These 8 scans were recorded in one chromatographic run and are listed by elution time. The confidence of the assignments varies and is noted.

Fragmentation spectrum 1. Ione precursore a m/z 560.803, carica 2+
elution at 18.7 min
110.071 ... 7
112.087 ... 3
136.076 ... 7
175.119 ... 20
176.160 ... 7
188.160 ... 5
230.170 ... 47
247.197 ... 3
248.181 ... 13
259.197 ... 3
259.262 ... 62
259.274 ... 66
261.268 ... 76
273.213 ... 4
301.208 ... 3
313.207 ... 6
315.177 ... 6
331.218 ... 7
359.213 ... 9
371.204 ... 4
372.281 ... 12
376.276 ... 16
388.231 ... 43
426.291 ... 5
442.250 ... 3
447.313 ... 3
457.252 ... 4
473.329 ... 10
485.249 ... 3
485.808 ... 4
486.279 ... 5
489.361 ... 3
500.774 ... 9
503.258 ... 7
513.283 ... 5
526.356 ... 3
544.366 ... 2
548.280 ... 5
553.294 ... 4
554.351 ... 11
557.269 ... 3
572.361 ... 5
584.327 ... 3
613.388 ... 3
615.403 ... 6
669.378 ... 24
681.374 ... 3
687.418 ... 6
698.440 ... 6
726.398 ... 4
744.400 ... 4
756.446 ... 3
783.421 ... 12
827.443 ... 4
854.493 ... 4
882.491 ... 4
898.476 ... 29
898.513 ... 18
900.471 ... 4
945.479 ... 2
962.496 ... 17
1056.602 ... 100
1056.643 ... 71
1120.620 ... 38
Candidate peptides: {"[TMT6plex]-M[Oxidation]IQN[Deamidated]GGVR": "70%", "other": "30%"}
Fragment annotation:
110.071 ... 7 <?>
112.087 ... 3 <Imm-R-NH3>
136.076 ... 7 <?>
175.119 ... 20 <y1>
176.160 ... 7 <?>
188.160 ... 5 <?>
230.170 ... 47 <cleaved tag>
247.197 ... 3 <?>
248.181 ... 13 <?>
259.197 ... 3 <?>
259.262 ... 62 <?>
259.274 ... 66 <?>
261.268 ... 76 <?>
273.213 ... 4 <?>
301.208 ... 3 <?>
313.207 ... 6 <?>
315.177 ... 6 <?>
331.218 ... 7 <?>
359.213 ... 9 <?>
371.204 ... 4 <y4-NH3>
372.281 ... 12 <?>
376.276 ... 16 <?>
388.231 ... 43 <y4>
426.291 ... 5 <b2-CH4SO>
442.250 ... 3 <?>
447.313 ... 3 <?>
457.252 ... 4 <?>
473.329 ... 10 <?>
485.249 ... 3 <?>
485.808 ... 4 <?>
486.279 ... 5 <?>
489.361 ... 3 <?>
500.774 ... 9 <?>
503.258 ... 7 <y5>
513.283 ... 5 <?>
526.356 ... 3 <?>
544.366 ... 2 <?>
548.280 ... 5 <?>
553.294 ... 4 <?>
554.351 ... 11 <b3-CH4SO>
557.269 ... 3 <?>
572.361 ... 5 <?>
584.327 ... 3 <?>
613.388 ... 3 <?>
615.403 ... 6 <?>
669.378 ... 24 <b4-CH4SO>
681.374 ... 3 <?>
687.418 ... 6 <?>
698.440 ... 6 <?>
726.398 ... 4 <b5-CH4SO>
744.400 ... 4 <y7>
756.446 ... 3 <?>
783.421 ... 12 <b6-CH4SO>
827.443 ... 4 <?>
854.493 ... 4 <?>
882.491 ... 4 <b7-CH4SO>
898.476 ... 29 <?>
898.513 ... 18 <?>
900.471 ... 4 <?>
945.479 ... 2 <?>
962.496 ... 17 <?>
1056.602 ... 100 <?>
1056.643 ... 71 <?>
1120.620 ... 38 <?>

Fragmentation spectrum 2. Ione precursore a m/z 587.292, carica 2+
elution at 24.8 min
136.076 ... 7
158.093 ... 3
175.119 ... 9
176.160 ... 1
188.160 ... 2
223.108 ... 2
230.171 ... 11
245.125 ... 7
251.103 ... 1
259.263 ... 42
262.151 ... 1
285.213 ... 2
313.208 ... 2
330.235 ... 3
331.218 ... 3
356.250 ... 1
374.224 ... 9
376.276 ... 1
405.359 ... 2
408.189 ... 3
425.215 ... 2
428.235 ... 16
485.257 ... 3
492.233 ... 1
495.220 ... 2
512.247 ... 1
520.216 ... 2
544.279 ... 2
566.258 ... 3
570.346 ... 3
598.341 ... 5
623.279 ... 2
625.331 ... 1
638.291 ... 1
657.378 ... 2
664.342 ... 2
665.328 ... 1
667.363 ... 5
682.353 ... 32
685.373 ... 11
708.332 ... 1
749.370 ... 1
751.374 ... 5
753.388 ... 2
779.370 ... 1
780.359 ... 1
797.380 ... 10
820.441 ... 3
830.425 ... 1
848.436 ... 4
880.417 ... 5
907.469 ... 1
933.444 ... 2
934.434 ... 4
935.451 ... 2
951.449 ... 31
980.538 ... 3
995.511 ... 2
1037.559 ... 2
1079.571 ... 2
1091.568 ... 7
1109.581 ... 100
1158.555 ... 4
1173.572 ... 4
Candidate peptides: {"[TMT6plex]-M[Oxidation]N[Deamidated]GLSYSR": "99%"}
PTMs: a TMT 6/10/11-plex tag on the N-terminus, oxidation on M1 and deamidation on N2; Chemical formula: C46[13C]4H81N12[15N]O17S; Matched intensity: 34%; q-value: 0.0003
Fragment annotation:
136.076 ... 7 <Imm-Y>
158.093 ... 3 <y1-NH3>
175.119 ... 9 <y1>
176.160 ... 1 <?>
188.160 ... 2 <?>
223.108 ... 2 <?>
230.171 ... 11 <cleaved tag>
245.125 ... 7 <y2-NH3>
251.103 ... 1 <?>
259.263 ... 42 <?>
262.151 ... 1 <y2>
285.213 ... 2 <?>
313.208 ... 2 <?>
330.235 ... 3 <?>
331.218 ... 3 <?>
356.250 ... 1 <?>
374.224 ... 9 <?>
376.276 ... 1 <?>
405.359 ... 2 <?>
408.189 ... 3 <y3-NH3>
425.215 ... 2 <y3>
428.235 ... 16 <b2-CH4SO>
485.257 ... 3 <b3-CH4SO>
492.233 ... 1 <b2>
495.220 ... 2 <y4-NH3>
512.247 ... 1 <y4>
520.216 ... 2 <?>
544.279 ... 2 <?>
566.258 ... 3 <?>
570.346 ... 3 <?>
598.341 ... 5 <b4-CH4SO>
623.279 ... 2 <?>
625.331 ... 1 <y5>
638.291 ... 1 <?>
657.378 ... 2 <?>
664.342 ... 2 <y6-H2O>
665.328 ... 1 <y6-NH3>
667.363 ... 5 <?>
682.353 ... 32 <y6>
685.373 ... 11 <b5-CH4SO>
708.332 ... 1 <?>
749.370 ... 1 <b5>
751.374 ... 5 <?>
753.388 ... 2 <?>
779.370 ... 1 <y7-H2O>
780.359 ... 1 <y7-NH3>
797.380 ... 10 <y7>
820.441 ... 3 <?>
830.425 ... 1 <?>
848.436 ... 4 <b6-CH4SO>
880.417 ... 5 <?>
907.469 ... 1 <?>
933.444 ... 2 <?>
934.434 ... 4 <?>
935.451 ... 2 <?>
951.449 ... 31 <?>
980.538 ... 3 <?>
995.511 ... 2 <?>
1037.559 ... 2 <?>
1079.571 ... 2 <?>
1091.568 ... 7 <?>
1109.581 ... 100 <?>
1158.555 ... 4 <?>
1173.572 ... 4 <parent>

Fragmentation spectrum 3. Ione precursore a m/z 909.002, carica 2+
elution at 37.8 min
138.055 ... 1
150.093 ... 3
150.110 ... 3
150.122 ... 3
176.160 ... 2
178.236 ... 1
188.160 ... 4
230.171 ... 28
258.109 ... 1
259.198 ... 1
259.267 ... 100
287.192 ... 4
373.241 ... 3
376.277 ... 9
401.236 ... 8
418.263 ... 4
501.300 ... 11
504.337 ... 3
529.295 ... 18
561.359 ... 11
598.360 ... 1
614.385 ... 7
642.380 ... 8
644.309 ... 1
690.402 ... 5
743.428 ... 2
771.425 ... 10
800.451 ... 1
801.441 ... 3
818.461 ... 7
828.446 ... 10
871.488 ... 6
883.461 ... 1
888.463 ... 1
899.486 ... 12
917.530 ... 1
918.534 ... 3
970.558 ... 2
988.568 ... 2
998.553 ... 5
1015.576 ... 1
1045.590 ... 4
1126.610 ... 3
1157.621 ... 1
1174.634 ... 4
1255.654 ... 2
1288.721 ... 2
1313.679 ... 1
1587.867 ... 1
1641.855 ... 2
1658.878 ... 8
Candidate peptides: {"[TMT6plex]-GNQIEGAVQEGQK[TMT6plex] via the M+1 peak": "99%"}
PTMs: a TMT 6/10/11-plex tag on the N-terminus and a TMT 6/10/11-plex tag on K13; Chemical formula: C71[13C]8H132N20[15N]2O26; Matched intensity: 58%; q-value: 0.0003
Fragment annotation:
138.055 ... 1 <?>
150.093 ... 3 <?>
150.110 ... 3 <?>
150.122 ... 3 <?>
176.160 ... 2 <?>
178.236 ... 1 <?>
188.160 ... 4 <?>
230.171 ... 28 <cleaved tag>
258.109 ... 1 <int(QE)>
259.198 ... 1 <a1>
259.267 ... 100 <?>
287.192 ... 4 <b1>
373.241 ... 3 <a2>
376.277 ... 9 <y1>
401.236 ... 8 <b2>
418.263 ... 4 <?>
501.300 ... 11 <a3>
504.337 ... 3 <y2>
529.295 ... 18 <b3>
561.359 ... 11 <y3>
598.360 ... 1 <?>
614.385 ... 7 <a4>
642.380 ... 8 <b4>
644.309 ... 1 <?>
690.402 ... 5 <y4>
743.428 ... 2 <a5>
771.425 ... 10 <b5>
800.451 ... 1 <y5-H2O>
801.441 ... 3 <y5-NH3>
818.461 ... 7 <y5>
828.446 ... 10 <b6>
871.488 ... 6 <a7>
883.461 ... 1 <?>
888.463 ... 1 <?>
899.486 ... 12 <b7>
917.530 ... 1 <y6>
918.534 ... 3 <y6 iso1>
970.558 ... 2 <y7-H2O>
988.568 ... 2 <y7>
998.553 ... 5 <b8>
1015.576 ... 1 <?>
1045.590 ... 4 <y8>
1126.610 ... 3 <b9>
1157.621 ... 1 <?>
1174.634 ... 4 <y9>
1255.654 ... 2 <b10>
1288.721 ... 2 <?>
1313.679 ... 1 <?>
1587.867 ... 1 <?>
1641.855 ... 2 <?>
1658.878 ... 8 <?>

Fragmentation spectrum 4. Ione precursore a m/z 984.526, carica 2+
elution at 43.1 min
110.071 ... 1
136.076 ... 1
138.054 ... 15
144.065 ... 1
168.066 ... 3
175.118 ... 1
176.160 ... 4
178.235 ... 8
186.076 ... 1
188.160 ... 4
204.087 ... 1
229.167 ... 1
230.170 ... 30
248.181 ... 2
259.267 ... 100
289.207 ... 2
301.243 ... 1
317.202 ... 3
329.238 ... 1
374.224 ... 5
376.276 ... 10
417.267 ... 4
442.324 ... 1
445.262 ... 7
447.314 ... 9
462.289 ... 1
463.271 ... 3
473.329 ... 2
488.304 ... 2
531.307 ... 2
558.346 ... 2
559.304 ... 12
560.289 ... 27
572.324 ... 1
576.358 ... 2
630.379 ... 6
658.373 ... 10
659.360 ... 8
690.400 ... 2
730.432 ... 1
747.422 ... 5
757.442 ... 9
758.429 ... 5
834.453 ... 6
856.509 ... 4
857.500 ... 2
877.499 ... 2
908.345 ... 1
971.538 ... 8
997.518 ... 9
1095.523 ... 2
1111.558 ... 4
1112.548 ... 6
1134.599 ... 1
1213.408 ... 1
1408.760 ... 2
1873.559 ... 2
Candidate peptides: {"[TMT6plex]-SGANVVVN[Deamidated]YSGNEAK[TMT6plex]": "70%", "[TMT6plex]-SGAN[Deamidated]VVVNYSGNEAK[TMT6plex]": "30%"}
The site of the modification is ambiguous.
Fragment annotation (top candidate):
110.071 ... 1 <?>
136.076 ... 1 <Imm-Y>
138.054 ... 15 <?>
144.065 ... 1 <?>
168.066 ... 3 <?>
175.118 ... 1 <?>
176.160 ... 4 <?>
178.235 ... 8 <?>
186.076 ... 1 <?>
188.160 ... 4 <?>
204.087 ... 1 <?>
229.167 ... 1 <?>
230.170 ... 30 <cleaved tag>
248.181 ... 2 <?>
259.267 ... 100 <?>
289.207 ... 2 <a1>
301.243 ... 1 <?>
317.202 ... 3 <b1>
329.238 ... 1 <?>
374.224 ... 5 <b2>
376.276 ... 10 <y1>
417.267 ... 4 <a3>
442.324 ... 1 <?>
445.262 ... 7 <b3>
447.314 ... 9 <y2>
462.289 ... 1 <?>
463.271 ... 3 <?>
473.329 ... 2 <?>
488.304 ... 2 <?>
531.307 ... 2 <a4>
558.346 ... 2 <y3-H2O>
559.304 ... 12 <b4>
560.289 ... 27 <?>
572.324 ... 1 <?>
576.358 ... 2 <y3>
630.379 ... 6 <a5>
658.373 ... 10 <b5>
659.360 ... 8 <?>
690.400 ... 2 <y4>
730.432 ... 1 <?>
747.422 ... 5 <y5>
757.442 ... 9 <b6>
758.429 ... 5 <?>
834.453 ... 6 <y6>
856.509 ... 4 <b7>
857.500 ... 2 <?>
877.499 ... 2 <?>
908.345 ... 1 <?>
971.538 ... 8 <b8>
997.518 ... 9 <y7>
1095.523 ... 2 <y8-NH3>
1111.558 ... 4 <?>
1112.548 ... 6 <y8>
1134.599 ... 1 <b9>
1213.408 ... 1 <?>
1408.760 ... 2 <?>
1873.559 ... 2 <?>

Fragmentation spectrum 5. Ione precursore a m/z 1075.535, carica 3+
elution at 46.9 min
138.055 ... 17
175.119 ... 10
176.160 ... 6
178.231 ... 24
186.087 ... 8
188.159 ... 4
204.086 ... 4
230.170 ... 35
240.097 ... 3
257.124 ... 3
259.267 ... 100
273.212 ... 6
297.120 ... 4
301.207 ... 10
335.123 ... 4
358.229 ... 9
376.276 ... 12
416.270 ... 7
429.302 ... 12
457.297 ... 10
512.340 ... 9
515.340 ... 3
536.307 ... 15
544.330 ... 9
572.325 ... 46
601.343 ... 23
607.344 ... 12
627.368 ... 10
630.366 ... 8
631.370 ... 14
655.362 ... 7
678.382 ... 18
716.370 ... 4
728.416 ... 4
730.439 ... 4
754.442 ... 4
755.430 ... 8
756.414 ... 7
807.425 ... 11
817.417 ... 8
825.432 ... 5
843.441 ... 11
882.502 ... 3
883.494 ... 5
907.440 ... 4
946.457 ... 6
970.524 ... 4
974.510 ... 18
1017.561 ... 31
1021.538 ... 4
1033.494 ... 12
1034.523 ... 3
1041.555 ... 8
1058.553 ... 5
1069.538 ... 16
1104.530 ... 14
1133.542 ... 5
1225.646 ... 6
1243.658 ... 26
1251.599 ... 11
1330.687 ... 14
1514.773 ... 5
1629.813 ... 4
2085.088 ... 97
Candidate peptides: {"QQGK[TMT6plex]STGLVATSEINHATPAAYGAHNESR": "60%", "other": "40%"}
Fragment annotation:
138.055 ... 17 <?>
175.119 ... 10 <y1>
176.160 ... 6 <?>
178.231 ... 24 <?>
186.087 ... 8 <?>
188.159 ... 4 <?>
204.086 ... 4 <?>
230.170 ... 35 <cleaved tag>
240.097 ... 3 <b2-NH3>
257.124 ... 3 <b2>
259.267 ... 100 <?>
273.212 ... 6 <?>
297.120 ... 4 <b3-NH3>
301.207 ... 10 <?>
335.123 ... 4 <?>
358.229 ... 9 <?>
376.276 ... 12 <?>
416.270 ... 7 <?>
429.302 ... 12 <?>
457.297 ... 10 <?>
512.340 ... 9 <?>
515.340 ... 3 <?>
536.307 ... 15 <?>
544.330 ... 9 <?>
572.325 ... 46 <?>
601.343 ... 23 <?>
607.344 ... 12 <?>
627.368 ... 10 <?>
630.366 ... 8 <?>
631.370 ... 14 <?>
655.362 ... 7 <?>
678.382 ... 18 <?>
716.370 ... 4 <?>
728.416 ... 4 <?>
730.439 ... 4 <?>
754.442 ... 4 <?>
755.430 ... 8 <?>
756.414 ... 7 <?>
807.425 ... 11 <?>
817.417 ... 8 <?>
825.432 ... 5 <?>
843.441 ... 11 <?>
882.502 ... 3 <?>
883.494 ... 5 <?>
907.440 ... 4 <?>
946.457 ... 6 <?>
970.524 ... 4 <?>
974.510 ... 18 <?>
1017.561 ... 31 <?>
1021.538 ... 4 <?>
1033.494 ... 12 <?>
1034.523 ... 3 <?>
1041.555 ... 8 <?>
1058.553 ... 5 <?>
1069.538 ... 16 <parent-H2O^3+>
1104.530 ... 14 <?>
1133.542 ... 5 <?>
1225.646 ... 6 <?>
1243.658 ... 26 <?>
1251.599 ... 11 <?>
1330.687 ... 14 <?>
1514.773 ... 5 <?>
1629.813 ... 4 <?>
2085.088 ... 97 <?>

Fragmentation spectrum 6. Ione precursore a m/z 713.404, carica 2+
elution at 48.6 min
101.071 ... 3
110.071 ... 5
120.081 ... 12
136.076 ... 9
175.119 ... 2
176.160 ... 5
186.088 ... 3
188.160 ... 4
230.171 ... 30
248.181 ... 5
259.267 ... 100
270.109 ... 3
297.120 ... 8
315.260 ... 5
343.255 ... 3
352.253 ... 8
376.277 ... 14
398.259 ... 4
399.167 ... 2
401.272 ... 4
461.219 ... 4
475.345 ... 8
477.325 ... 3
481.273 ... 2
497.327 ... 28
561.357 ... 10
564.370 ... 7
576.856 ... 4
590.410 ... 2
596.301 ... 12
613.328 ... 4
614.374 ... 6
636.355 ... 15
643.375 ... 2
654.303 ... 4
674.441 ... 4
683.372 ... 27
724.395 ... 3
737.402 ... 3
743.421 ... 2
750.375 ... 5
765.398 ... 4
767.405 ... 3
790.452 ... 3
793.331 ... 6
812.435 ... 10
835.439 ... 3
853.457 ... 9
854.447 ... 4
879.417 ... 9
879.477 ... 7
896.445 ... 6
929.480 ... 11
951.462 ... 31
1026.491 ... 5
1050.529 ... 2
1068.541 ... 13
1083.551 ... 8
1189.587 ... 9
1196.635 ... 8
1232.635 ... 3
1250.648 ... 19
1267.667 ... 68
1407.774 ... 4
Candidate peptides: {"[TMT6plex]-LGVDEADVK[TMT6plex] and a sodium ion in place of a proton (+21.982 Da), position not fixed by the fragments": "40%", "other": "60%"}
Fragment annotation:
101.071 ... 3 <?>
110.071 ... 5 <?>
120.081 ... 12 <?>
136.076 ... 9 <?>
175.119 ... 2 <?>
176.160 ... 5 <?>
186.088 ... 3 <?>
188.160 ... 4 <?>
230.171 ... 30 <cleaved tag>
248.181 ... 5 <?>
259.267 ... 100 <?>
270.109 ... 3 <?>
297.120 ... 8 <?>
315.260 ... 5 <a1>
343.255 ... 3 <b1>
352.253 ... 8 <?>
376.277 ... 14 <y1>
398.259 ... 4 <?>
399.167 ... 2 <?>
401.272 ... 4 <?>
461.219 ... 4 <?>
475.345 ... 8 <y2>
477.325 ... 3 <?>
481.273 ... 2 <?>
497.327 ... 28 <?>
561.357 ... 10 <?>
564.370 ... 7 <?>
576.856 ... 4 <?>
590.410 ... 2 <?>
596.301 ... 12 <?>
613.328 ... 4 <?>
614.374 ... 6 <b4>
636.355 ... 15 <?>
643.375 ... 2 <?>
654.303 ... 4 <?>
674.441 ... 4 <?>
683.372 ... 27 <?>
724.395 ... 3 <?>
737.402 ... 3 <a5>
743.421 ... 2 <?>
750.375 ... 5 <?>
765.398 ... 4 <b5>
767.405 ... 3 <?>
790.452 ... 3 <?>
793.331 ... 6 <?>
812.435 ... 10 <y5>
835.439 ... 3 <?>
853.457 ... 9 <?>
854.447 ... 4 <?>
879.417 ... 9 <?>
879.477 ... 7 <?>
896.445 ... 6 <?>
929.480 ... 11 <?>
951.462 ... 31 <b7>
1026.491 ... 5 <?>
1050.529 ... 2 <b8>
1068.541 ... 13 <?>
1083.551 ... 8 <y8>
1189.587 ... 9 <?>
1196.635 ... 8 <?>
1232.635 ... 3 <?>
1250.648 ... 19 <?>
1267.667 ... 68 <?>
1407.774 ... 4 <?>

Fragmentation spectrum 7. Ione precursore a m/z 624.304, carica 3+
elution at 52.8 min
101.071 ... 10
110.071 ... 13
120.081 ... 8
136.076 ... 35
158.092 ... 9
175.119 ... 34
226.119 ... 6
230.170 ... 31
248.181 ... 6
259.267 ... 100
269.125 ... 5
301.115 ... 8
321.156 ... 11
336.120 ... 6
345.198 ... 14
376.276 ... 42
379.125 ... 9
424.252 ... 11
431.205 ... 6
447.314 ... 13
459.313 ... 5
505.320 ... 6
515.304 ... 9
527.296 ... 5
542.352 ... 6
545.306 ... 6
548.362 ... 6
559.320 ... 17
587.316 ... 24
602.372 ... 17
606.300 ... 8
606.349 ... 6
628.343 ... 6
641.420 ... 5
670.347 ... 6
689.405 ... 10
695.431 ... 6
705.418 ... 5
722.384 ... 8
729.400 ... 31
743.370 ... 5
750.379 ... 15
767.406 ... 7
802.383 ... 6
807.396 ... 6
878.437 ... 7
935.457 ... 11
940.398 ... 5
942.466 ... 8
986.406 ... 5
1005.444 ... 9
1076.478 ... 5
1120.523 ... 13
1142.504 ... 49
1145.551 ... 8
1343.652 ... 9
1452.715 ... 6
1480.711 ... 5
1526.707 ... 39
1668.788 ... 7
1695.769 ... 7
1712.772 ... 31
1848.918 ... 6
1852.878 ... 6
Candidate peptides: {"[TMT6plex]-DLGVDYC[Carbamidomethyl]VIGHSER with a sodium ion in place of a proton (+21.982 Da); the site is not settled": "30%", "other": "70%"}
Fragment annotation:
101.071 ... 10 <?>
110.071 ... 13 <Imm-H>
120.081 ... 8 <?>
136.076 ... 35 <Imm-Y>
158.092 ... 9 <y1-NH3>
175.119 ... 34 <y1>
226.119 ... 6 <?>
230.170 ... 31 <cleaved tag>
248.181 ... 6 <?>
259.267 ... 100 <?>
269.125 ... 5 <?>
301.115 ... 8 <?>
321.156 ... 11 <?>
336.120 ... 6 <?>
345.198 ... 14 <b1>
376.276 ... 42 <?>
379.125 ... 9 <?>
424.252 ... 11 <?>
431.205 ... 6 <?>
447.314 ... 13 <?>
459.313 ... 5 <?>
505.320 ... 6 <?>
515.304 ... 9 <b3>
527.296 ... 5 <?>
542.352 ... 6 <?>
545.306 ... 6 <?>
548.362 ... 6 <?>
559.320 ... 17 <?>
587.316 ... 24 <?>
602.372 ... 17 <?>
606.300 ... 8 <?>
606.349 ... 6 <?>
628.343 ... 6 <?>
641.420 ... 5 <?>
670.347 ... 6 <?>
689.405 ... 10 <?>
695.431 ... 6 <?>
705.418 ... 5 <?>
722.384 ... 8 <?>
729.400 ... 31 <?>
743.370 ... 5 <?>
750.379 ... 15 <?>
767.406 ... 7 <?>
802.383 ... 6 <?>
807.396 ... 6 <?>
878.437 ... 7 <?>
935.457 ... 11 <?>
940.398 ... 5 <?>
942.466 ... 8 <?>
986.406 ... 5 <?>
1005.444 ... 9 <?>
1076.478 ... 5 <?>
1120.523 ... 13 <y9>
1142.504 ... 49 <?>
1145.551 ... 8 <?>
1343.652 ... 9 <b10>
1452.715 ... 6 <a11>
1480.711 ... 5 <b11>
1526.707 ... 39 <y13>
1668.788 ... 7 <?>
1695.769 ... 7 <?>
1712.772 ... 31 <?>
1848.918 ... 6 <?>
1852.878 ... 6 <?>

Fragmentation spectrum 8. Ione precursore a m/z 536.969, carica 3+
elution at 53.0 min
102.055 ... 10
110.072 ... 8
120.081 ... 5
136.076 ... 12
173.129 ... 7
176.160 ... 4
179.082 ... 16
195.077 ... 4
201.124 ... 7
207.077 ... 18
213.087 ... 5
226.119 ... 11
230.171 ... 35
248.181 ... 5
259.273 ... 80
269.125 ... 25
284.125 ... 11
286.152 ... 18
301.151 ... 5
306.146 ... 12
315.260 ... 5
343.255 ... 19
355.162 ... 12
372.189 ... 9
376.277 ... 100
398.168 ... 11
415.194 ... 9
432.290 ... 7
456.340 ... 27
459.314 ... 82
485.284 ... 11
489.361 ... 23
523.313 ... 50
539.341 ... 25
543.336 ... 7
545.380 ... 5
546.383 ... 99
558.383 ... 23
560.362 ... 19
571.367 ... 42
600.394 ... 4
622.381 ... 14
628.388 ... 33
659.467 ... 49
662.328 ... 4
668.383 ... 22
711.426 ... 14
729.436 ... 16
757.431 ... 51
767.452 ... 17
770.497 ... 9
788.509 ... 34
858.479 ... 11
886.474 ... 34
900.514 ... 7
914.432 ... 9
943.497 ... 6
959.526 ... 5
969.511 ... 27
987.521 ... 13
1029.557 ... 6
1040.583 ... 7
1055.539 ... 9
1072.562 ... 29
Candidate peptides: {"[TMT6plex]-LLN[Deamidated]GEETVM[Oxidation]K[TMT6plex]": "99%"}
PTMs: a TMT 6/10/11-plex tag on the N-terminus, deamidation on N3, oxidation on M9 and a TMT 6/10/11-plex tag on K10; Chemical formula: C64[13C]8H123N13[15N]2O23S; Matched intensity: 46%; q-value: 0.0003
Fragment annotation:
102.055 ... 10 <Imm-E>
110.072 ... 8 <?>
120.081 ... 5 <?>
136.076 ... 12 <?>
173.129 ... 7 <?>
176.160 ... 4 <?>
179.082 ... 16 <?>
195.077 ... 4 <?>
201.124 ... 7 <?>
207.077 ... 18 <?>
213.087 ... 5 <?>
226.119 ... 11 <?>
230.171 ... 35 <cleaved tag>
248.181 ... 5 <?>
259.273 ... 80 <?>
269.125 ... 25 <?>
284.125 ... 11 <?>
286.152 ... 18 <?>
301.151 ... 5 <?>
306.146 ... 12 <?>
315.260 ... 5 <a1>
343.255 ... 19 <b1>
355.162 ... 12 <?>
372.189 ... 9 <?>
376.277 ... 100 <y1>
398.168 ... 11 <?>
415.194 ... 9 <?>
432.290 ... 7 <?>
456.340 ... 27 <b2>
459.314 ... 82 <y2-CH4SO>
485.284 ... 11 <?>
489.361 ... 23 <?>
523.313 ... 50 <y2>
539.341 ... 25 <?>
543.336 ... 7 <?>
545.380 ... 5 <?>
546.383 ... 99 <?>
558.383 ... 23 <y3-CH4SO>
560.362 ... 19 <?>
571.367 ... 42 <b3>
600.394 ... 4 <a4>
622.381 ... 14 <y3>
628.388 ... 33 <b4>
659.467 ... 49 <?>
662.328 ... 4 <?>
668.383 ... 22 <?>
711.426 ... 14 <?>
729.436 ... 16 <a5>
757.431 ... 51 <b5>
767.452 ... 17 <?>
770.497 ... 9 <?>
788.509 ... 34 <?>
858.479 ... 11 <a6>
886.474 ... 34 <b6>
900.514 ... 7 <?>
914.432 ... 9 <?>
943.497 ... 6 <?>
959.526 ... 5 <a7>
969.511 ... 27 <b7-H2O>
987.521 ... 13 <b7>
1029.557 ... 6 <?>
1040.583 ... 7 <?>
1055.539 ... 9 <?>
1072.562 ... 29 <?>

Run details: The sample was sourced from Bacillus subtilis PY79. The sample: strain: PY79; material: mature spores; extract: high pH reversed-phase peptide fraction; fraction: 2. enzyme=trypsin. MS used: Orbitrap Fusion.